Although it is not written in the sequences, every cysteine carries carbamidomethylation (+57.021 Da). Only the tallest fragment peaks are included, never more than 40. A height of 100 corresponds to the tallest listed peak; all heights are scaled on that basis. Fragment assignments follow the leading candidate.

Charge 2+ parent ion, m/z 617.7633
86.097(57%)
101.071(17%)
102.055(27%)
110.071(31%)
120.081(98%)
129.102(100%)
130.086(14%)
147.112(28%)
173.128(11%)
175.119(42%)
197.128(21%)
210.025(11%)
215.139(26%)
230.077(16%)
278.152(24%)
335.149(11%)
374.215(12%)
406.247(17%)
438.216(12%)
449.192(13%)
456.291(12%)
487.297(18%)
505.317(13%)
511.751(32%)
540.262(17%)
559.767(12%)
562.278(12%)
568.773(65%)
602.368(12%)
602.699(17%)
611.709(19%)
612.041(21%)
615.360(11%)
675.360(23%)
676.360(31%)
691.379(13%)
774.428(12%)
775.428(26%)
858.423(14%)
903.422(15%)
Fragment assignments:
129.102	y1-H2O+
120.081	immonium F
568.773	prec-H3PO4++
511.751	y9-H3PO4++
147.112	y1+
278.152	y2+
487.297	y4-H2O+
540.262	y10-H3PO4++
406.247	y3+
130.086	y1-NH3+
691.379	y6+
505.317	y4+
438.216	y8-H3PO4++
Assignment: GGFS[+79.9663]DADVKMK [99%]
Theoretical neutral mass: 1233.5101 Da | Share of listed intensity explained: 46% | Protein's organism: Mus musculus | Measured neutral mass: 1233.512 Da

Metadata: The sample analysed here came from Mus musculus. Sample conditions: strain: E14TG2a embryonic stem cells; material: nuclear extract; genotype: 3xHA-E2F6 expressing; treatment: anti-HA immunoprecipitation. Instrument for these spectra: Q Exactive Plus.